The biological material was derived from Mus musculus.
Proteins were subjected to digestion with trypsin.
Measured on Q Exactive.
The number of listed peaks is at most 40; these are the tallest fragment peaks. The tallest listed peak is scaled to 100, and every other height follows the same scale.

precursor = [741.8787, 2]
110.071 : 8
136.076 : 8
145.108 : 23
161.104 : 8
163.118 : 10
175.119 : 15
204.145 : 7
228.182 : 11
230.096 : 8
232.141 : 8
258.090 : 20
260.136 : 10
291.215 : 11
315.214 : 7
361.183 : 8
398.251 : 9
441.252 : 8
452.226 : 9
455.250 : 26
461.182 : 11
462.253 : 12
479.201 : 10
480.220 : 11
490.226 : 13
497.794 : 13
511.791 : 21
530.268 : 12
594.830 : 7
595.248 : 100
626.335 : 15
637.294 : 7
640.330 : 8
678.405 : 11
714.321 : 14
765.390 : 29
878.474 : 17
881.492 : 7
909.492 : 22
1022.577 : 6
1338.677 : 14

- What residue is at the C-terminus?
  Asparagine, N.

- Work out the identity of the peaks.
  461.182: y4; 232.141: b1; 361.183: b2; 490.226: b3; 637.294: b4; 909.492: b5; 455.250: b5++; 1022.577: b6; 511.791: b6++; 640.330: b8++; 204.145: a1; 881.492: a5; 145.108: intact tag

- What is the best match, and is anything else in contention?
  [+144.1021]-SEEFK[+144.1021]LPC[+57.0215]AN (very strong)

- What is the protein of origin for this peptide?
  Sperm microtubule inner protein 8 (Spmip8, Q6IMH0), residues 142 to 151.

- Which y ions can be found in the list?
  y4.

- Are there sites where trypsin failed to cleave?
  The peptide has 1, after K5.

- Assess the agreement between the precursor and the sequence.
  Error in ppm: 0.0 (calculated m/z 741.8787).